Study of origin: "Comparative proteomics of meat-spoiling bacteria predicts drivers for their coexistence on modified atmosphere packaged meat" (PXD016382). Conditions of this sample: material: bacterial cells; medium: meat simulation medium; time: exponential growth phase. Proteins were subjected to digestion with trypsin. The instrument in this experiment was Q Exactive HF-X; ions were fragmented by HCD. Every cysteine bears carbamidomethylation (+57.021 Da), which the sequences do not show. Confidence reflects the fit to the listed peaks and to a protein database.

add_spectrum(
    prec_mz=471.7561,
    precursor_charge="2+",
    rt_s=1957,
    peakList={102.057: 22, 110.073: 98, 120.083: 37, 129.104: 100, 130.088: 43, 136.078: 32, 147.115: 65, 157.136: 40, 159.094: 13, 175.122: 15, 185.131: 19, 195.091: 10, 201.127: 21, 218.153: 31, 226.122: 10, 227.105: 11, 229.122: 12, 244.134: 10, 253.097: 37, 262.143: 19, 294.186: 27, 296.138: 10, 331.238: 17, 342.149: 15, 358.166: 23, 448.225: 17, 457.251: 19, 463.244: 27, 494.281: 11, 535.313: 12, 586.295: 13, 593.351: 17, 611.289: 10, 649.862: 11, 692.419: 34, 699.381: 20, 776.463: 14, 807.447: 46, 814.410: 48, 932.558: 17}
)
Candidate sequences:
  KDIEYFK | 99%
PTMs: none; Formula: C45H67N9O13; Calculated mass: 941.4858 Da; Precursor neutral mass: 941.498 Da
Annotated peaks: 102.057 imm. E | 120.083 imm. F | 129.104 y1-H2O | 130.088 y1-NH3 | 136.078 imm. Y | 147.115 y1 | 226.122 b2-H2O | 227.105 b2-NH3 | 244.134 b2 | 294.186 y2 | 358.166 int DIE | 457.251 y3 | 463.244 precursor-NH3^2 | 586.295 y4 | 699.381 y5 | 814.410 y6